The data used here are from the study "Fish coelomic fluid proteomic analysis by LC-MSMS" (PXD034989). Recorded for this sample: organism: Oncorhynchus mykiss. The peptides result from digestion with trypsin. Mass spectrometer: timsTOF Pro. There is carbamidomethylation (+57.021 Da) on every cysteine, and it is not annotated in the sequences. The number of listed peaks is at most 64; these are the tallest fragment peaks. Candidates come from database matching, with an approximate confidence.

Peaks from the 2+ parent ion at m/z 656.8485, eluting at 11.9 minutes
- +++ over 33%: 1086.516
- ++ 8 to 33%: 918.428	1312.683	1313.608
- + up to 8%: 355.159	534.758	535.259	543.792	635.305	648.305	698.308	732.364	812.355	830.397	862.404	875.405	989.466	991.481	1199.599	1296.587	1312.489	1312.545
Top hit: ILPAGEGSQANQK [90%]
PTMs: none
Molecular formula: C55H93N17O20
Intensity explained: 82%
Bond coverage: 5 of 12
Residues the ladder does not order: G5-E6, G7-K13
Peak annotations:
y11	1086.516
precursor	1312.683
y9	918.428
y10	989.466
y12	1199.599
y7	732.364
y11-H2O(2+)	534.758
PAGE internal	355.159